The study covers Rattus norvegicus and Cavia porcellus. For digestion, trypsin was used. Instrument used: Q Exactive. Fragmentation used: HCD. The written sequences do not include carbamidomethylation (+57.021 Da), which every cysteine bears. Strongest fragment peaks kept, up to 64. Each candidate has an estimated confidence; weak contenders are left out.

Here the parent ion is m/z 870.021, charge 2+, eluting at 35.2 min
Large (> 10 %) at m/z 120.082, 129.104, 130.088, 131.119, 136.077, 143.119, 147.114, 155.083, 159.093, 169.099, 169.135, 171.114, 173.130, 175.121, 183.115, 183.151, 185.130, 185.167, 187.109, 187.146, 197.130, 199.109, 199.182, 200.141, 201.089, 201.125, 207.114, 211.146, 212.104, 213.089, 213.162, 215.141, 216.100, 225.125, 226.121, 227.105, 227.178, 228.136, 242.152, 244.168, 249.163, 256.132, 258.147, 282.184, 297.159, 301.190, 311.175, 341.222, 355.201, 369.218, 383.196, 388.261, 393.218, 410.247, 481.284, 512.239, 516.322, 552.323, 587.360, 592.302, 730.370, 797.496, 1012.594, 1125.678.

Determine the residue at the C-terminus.
It is lysine (K).

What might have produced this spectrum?
- LQVSSVLSQPLAQAAVK (prob. 0.99)

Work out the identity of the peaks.
129.104 is y(1)-H2O, 130.088 is y(1)-NH3, 147.114 is y(1), 225.125 is b(2)-NH3, 242.152 is b(2), 282.184 is internal PLA, 341.222 is b(3), 388.261 is y(4), 410.247 is b(4)-H2O, 481.284 is internal PLAQA, 516.322 is y(5), 552.323 is internal PLAQAA, 587.360 is y(6), 797.496 is y(8), 1012.594 is y(10), 1125.678 is y(11)

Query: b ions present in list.
b2 and b3.

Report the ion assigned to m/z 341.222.
That's b(3) at m/z 341.222, in other words the first 3 residues (LQV), charge 1+.